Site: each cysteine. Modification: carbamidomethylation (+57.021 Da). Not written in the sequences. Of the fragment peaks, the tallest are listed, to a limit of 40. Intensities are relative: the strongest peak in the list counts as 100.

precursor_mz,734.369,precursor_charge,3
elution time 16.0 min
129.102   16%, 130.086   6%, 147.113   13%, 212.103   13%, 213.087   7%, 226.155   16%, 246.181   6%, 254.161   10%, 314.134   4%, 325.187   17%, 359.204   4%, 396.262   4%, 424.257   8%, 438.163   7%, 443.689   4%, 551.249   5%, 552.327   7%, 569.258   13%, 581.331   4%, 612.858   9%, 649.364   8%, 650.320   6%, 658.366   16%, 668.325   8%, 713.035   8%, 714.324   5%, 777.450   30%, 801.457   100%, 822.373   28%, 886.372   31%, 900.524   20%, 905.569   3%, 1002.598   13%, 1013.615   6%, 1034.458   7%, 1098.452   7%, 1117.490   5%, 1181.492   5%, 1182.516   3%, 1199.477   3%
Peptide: PRPTM[Oxidation]DGDPDTPKPVSFTVK
Match confidence: 85%
Other candidates: PRP[Oxidation]TMDGDPDTPKPVSFTVK (prob. 5%)
Calculated monoisotopic mass: 2200.0834 Da | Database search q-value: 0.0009 | Protein's organism: Homo sapiens | Termini: one end was not made by the enzyme | Stretches of unproven order: P1-R2, P3-D6, G7-D8, P9-D10, P12-K13, P14-V15, S16-T18
Ions assigned, taking the likeliest candidate: 129.102 y1-18 | 130.086 y1-17 | 147.113 y1 | 246.181 y2 | 254.161 b2 | 314.134 int(PDT) | 424.257 int(TPKP) | 443.689 b8(2+) | 552.327 y10(2+) | 581.331 y5 | 649.364 y12-18(2+) | 658.366 y12(2+) | 713.035 parent-64(3+) | 714.324 b6 | 777.450 y7 | 822.373 b8-64 | 886.372 b8 | 1002.598 y9 | 1034.458 b10-64 | 1098.452 b10 | 1181.492 b11-18

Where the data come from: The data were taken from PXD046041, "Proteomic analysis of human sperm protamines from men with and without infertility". Sample organism: Homo sapiens. Peptides were generated by digestion with trypsin. Spectrometer: Orbitrap Fusion Lumos.